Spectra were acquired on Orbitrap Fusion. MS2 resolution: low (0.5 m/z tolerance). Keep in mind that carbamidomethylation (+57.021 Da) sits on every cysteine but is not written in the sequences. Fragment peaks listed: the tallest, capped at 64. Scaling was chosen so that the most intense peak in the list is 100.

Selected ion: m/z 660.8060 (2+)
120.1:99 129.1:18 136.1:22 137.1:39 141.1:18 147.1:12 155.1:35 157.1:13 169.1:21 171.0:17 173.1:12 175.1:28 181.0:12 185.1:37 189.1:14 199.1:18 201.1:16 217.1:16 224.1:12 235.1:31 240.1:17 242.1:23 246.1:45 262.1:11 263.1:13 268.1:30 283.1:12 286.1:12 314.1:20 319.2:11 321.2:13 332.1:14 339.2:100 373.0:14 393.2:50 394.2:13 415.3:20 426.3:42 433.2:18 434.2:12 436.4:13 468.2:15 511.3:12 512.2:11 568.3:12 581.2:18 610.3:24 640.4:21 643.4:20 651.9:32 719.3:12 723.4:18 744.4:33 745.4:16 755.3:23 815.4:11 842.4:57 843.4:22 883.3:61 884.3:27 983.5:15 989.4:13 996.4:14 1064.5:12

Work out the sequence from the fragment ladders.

Precursor neutral mass is 1319.597 Da (m/z 660.8060, charge state 2+).

The y-ion series, read from the C-terminus, with a start of 19.018 (water plus a proton):
y? 155.1: +136.1 = residues not identified by this step
y? 242.1: +87.0 = S
y? 339.2: +97.1 = P
y? 426.3: +87.1 = S
y? 640.4: +214.1 = a gap consistent with D + V, or L/I + T
y? 755.3: +114.9 = D
y? 842.4: +87.1 = S
y? 989.4: +147.0 = F
Taking the last y ion from MH+ leaves 331.2 = residues not identified by this step

We read the b series from the N-terminus, starting from a proton (1.007):
b2 217.1: +216.1 = a gap consistent with D + T, or E + S
b3 332.1: +115.0 = D

Reading, N- to C-terminus: (216.1 Da)DFSD(214.1 Da)SPS(136.1 Da) (unresolved stretches are given as masses).

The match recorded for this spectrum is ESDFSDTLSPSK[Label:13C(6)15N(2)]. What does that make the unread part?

Gap 216.1 -> ES (216.075)
Gap 214.1 -> TL (214.132)
Gap 136.1 -> K[Label:13C(6)15N(2)] (136.109)
Peptide mass: 1319.597 Da (calculated).

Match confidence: very high, 99%
Assigned peaks: 339.2: y3, 120.1: immonium F, 842.4: y8, 426.3: y4, 137.1: y1-H2O, 155.1: y1, 651.9: prec-H2O^2, 755.3: y7, 242.1: y2, 843.4: y8 M+1, 640.4: y6, 314.1: b3-H2O, 199.1: b2-H2O, 217.1: b2, 332.1: b3, 189.1: a2, 321.2: y3-H2O or y6^2, 989.4: y9, 224.1: y2-H2O